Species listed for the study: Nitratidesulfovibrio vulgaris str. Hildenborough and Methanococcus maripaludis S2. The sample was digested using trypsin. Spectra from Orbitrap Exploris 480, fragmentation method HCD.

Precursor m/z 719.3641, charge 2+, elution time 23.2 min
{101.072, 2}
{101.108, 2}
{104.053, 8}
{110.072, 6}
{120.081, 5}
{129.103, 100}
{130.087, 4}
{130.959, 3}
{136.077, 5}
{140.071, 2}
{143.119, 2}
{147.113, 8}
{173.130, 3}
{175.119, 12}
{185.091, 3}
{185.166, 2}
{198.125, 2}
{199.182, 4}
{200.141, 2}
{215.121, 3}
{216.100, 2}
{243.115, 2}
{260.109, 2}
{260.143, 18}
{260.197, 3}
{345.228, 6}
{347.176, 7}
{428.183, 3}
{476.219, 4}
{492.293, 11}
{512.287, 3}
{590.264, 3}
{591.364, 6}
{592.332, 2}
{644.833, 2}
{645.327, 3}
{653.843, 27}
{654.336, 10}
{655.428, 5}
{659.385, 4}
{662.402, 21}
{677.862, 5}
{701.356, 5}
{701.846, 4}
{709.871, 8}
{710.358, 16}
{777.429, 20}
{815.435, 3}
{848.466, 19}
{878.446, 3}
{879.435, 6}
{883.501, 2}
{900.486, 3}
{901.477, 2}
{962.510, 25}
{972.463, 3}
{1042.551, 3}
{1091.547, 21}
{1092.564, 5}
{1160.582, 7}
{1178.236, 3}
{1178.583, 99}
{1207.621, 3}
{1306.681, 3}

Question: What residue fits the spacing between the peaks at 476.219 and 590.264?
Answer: The peaks are 114.045 apart, matching asparagine (N) with residue mass 114.043.

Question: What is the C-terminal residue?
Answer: R, that is, arginine.

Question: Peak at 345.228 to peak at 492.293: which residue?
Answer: Taking the difference yields 147.065, in agreement with phenylalanine (F), residue mass 147.068.

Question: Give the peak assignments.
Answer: [(175.12, "y1 +R"), (345.23, "y3 +GI"), (492.29, "y4 +F"), (591.36, "y5 +V"), (662.40, "y6 +A"), (777.43, "y7 +D"), (848.47, "y8 +A"), (962.51, "y9 +N"), (1091.55, "y10 +E"), (1178.58, "y11 +S"), (1306.68, "y12 +K"), (653.84, "y12^2"), (260.14, "b2 +MK"), (347.18, "b3 +S"), (476.22, "b4 +E"), (590.26, "b5 +N"), (1160.58, "y11-H2O"), (644.83, "y12-H2O^2"), (645.33, "y12-NH3^2"), (243.12, "b2-NH3"), (710.36, "precursor-H2O^2"), (101.11, "immonium K"), (104.05, "immonium M"), (120.08, "immonium F")]

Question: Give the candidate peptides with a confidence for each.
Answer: MKSENADAVFGIR - 99%

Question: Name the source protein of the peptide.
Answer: Glycosyl transferase, family 2 (MMP0590, Q6LZN4, Methanococcus maripaludis), residues 108 to 120.